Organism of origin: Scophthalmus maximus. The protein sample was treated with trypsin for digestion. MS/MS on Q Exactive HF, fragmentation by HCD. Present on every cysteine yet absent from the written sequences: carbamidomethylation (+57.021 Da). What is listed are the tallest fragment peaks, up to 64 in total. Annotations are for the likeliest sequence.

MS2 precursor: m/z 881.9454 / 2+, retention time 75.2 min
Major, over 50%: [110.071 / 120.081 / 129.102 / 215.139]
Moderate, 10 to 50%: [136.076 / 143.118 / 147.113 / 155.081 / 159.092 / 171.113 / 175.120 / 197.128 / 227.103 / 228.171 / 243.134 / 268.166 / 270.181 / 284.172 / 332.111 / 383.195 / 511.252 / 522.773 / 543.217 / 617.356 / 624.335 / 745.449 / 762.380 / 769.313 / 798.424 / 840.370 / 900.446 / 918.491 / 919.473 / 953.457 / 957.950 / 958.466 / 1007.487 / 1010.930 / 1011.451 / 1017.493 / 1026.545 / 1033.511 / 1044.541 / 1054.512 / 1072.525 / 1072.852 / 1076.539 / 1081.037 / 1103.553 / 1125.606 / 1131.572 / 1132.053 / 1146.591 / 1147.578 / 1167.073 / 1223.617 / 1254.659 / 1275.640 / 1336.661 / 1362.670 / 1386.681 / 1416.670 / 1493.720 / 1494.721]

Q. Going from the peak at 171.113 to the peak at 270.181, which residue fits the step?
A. The residue matching the gap of 99.068 is valine (V), residue mass 99.068.

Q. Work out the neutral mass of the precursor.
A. 1761.876 Da [(m/z − 1.00728) × 2].

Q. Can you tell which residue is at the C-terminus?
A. R, arginine.

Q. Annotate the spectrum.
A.
  175.120 y1
  919.473 y7
  1033.511 y8
  1146.591 y9
  1275.640 y10
  1362.670 y11
  1493.720 y12
  171.113 b2
  270.181 b3
  143.118 a2
  120.081 immonium F
  136.076 immonium Y
  1494.721 y12 13C

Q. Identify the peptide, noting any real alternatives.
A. VAVMSELNSYSFFLR (confidence 99%)